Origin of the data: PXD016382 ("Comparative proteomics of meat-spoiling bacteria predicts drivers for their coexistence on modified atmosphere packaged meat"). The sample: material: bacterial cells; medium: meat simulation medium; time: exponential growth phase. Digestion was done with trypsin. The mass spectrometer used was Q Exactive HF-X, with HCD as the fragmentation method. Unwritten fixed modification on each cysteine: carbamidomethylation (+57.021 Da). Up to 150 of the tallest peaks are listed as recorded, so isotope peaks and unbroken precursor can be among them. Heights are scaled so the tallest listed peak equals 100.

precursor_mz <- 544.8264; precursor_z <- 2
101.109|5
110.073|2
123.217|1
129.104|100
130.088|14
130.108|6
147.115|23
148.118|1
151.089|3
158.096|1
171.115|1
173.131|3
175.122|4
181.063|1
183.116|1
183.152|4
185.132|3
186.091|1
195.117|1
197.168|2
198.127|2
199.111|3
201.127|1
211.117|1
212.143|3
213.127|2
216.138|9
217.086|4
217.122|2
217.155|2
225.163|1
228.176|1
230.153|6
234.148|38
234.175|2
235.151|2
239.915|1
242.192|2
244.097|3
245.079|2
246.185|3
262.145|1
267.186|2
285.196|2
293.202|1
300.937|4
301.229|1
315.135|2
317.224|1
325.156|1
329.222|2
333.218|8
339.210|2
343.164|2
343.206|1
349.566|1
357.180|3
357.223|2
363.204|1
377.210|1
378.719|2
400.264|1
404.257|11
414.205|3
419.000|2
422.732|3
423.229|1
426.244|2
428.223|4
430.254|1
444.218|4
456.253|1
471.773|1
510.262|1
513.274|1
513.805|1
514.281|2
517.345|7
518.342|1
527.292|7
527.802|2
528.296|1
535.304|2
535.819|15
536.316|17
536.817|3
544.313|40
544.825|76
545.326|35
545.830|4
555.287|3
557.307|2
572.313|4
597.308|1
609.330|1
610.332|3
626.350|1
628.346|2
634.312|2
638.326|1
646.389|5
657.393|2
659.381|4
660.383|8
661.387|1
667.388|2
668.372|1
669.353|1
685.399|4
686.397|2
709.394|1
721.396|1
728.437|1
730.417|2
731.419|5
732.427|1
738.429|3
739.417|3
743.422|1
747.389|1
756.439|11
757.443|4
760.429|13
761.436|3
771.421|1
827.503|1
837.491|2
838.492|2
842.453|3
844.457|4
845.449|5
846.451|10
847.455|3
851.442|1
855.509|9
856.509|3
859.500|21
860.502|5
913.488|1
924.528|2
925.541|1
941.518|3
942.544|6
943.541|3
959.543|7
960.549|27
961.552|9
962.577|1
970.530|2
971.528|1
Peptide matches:
1. KTVNEIAVSK (secure)
Molecular formula: C47H85N13O16
Calculated mass: 1087.6237 Da
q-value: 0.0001
Organism: Brochothrix thermosphacta
Observed mass: 1087.638 Da
Order not shown by the fragments: none
Fragment assignments: 101.109 (a_1) | 129.104 (y_1-18) | 130.088 (y_1-17) | 130.108 (y_1-18 isotope) | 147.115 (y_1) | 148.118 (y_1 isotope) | 171.115 (internal AV) | 173.131 (internal TV-28) | 183.116 (internal TV-18) | 185.132 (internal IA) | 201.127 (internal TV) | 212.143 (b_2-18) | 213.127 (b_2-17) | 216.138 (y_2-18) | 217.122 (y_2-17) | 230.153 (b_2) | 234.148 (y_2) | 235.151 (y_2 isotope) | 244.097 (internal NE) | 301.229 (a_3) | 325.156 (internal VNE-18) | 329.222 (b_3) | 333.218 (y_3) | 343.164 (internal VNE) | 343.206 (b_6^2) | 357.180 (internal NEI) | 378.719 (b_7^2) | 404.257 (y_4) | 426.244 (b_4-17) | 428.223 (internal NEIA) | 430.254 (y_8^2) | 444.218 (internal TVNE) | 456.253 (internal VNEI) | 471.773 (b_9^2) | 517.345 (y_5) | 535.819 (precursor-18^2) | 536.316 (precursor-17^2) | 536.817 (precursor-17^2 isotope) | 544.825 (precursor^2) | 545.326 (precursor^2 isotope) | 545.830 (precursor^2 2nd isotope) | 555.287 (b_5-17) | 572.313 (b_5) | 646.389 (y_6) | 667.388 (b_6-18) | 668.372 (b_6-17) | 685.399 (b_6) | 686.397 (b_6 isotope) | 728.437 (a_7) | 738.429 (b_7-18) | 739.417 (b_7-17) | 756.439 (b_7) | 757.443 (b_7 isotope) | 760.429 (y_7) | 761.436 (y_7 isotope) | 837.491 (b_8-18) | 838.492 (b_8-18 isotope) | 855.509 (b_8) | 856.509 (b_8 isotope) | 859.500 (y_8) | 860.502 (y_8 isotope) | 924.528 (b_9-18) | 942.544 (b_9) | 943.541 (b_9 isotope) | 960.549 (y_9) | 961.552 (y_9 isotope)
Likely co-fragmented peptide: KLDAPSGTAVK/2 at m/z 543.82, with 242.192 (b_2) | 246.185 (y_2) | 317.224 (y_3) | 659.381 (y_7) | 730.417 (y_8) | 845.449 (y_9)